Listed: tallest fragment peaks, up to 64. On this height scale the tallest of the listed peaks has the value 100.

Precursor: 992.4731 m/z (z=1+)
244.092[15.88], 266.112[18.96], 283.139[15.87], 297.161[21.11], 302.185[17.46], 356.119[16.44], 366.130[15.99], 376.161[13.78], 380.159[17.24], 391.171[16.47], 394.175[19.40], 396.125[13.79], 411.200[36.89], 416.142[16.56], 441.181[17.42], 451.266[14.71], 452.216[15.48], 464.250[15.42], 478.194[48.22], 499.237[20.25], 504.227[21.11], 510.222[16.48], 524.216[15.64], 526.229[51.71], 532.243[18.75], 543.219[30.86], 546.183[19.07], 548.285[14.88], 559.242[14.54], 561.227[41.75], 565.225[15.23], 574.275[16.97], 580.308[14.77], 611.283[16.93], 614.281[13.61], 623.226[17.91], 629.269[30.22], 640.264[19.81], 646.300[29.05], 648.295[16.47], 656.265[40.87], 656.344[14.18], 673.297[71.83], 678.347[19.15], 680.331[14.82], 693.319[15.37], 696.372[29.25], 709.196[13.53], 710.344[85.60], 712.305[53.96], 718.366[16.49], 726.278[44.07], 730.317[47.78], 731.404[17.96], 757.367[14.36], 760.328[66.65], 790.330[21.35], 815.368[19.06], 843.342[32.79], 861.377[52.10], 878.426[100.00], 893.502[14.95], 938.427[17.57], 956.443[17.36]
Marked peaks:
710.344,y6
878.426,y8 +PA
283.139,b3 +NPA
411.200,b4 +Q
526.229,b5 +D
673.297,b6 +F
760.328,b7 +S
861.377,b8 +T
693.319,y6-NH3
394.175,b4-NH3
656.265,b6-NH3
297.161,int(PAQ)
478.194,int(QDFS)
Suggested sequence: NPAQDFSTL
Posterior probability: 99%
Alternative assignments: none close
Mass error: +4.8 ppm; Share of listed intensity explained: 38%; Bonds covered: 7 of 8; Protein: Mediator of RNA polymerase II transcription subunit 1 (MED1, Q15648)

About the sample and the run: Source species: Homo sapiens. Sample details: material: pancreatic islets; clinical group: non-diabetic donor; treatment: none (untreated); extract: HLA class I-bound peptides (W6/32 immunoprecipitation). Protease treatment was omitted before the peptides were measured. Instrument used: timsTOF SCP.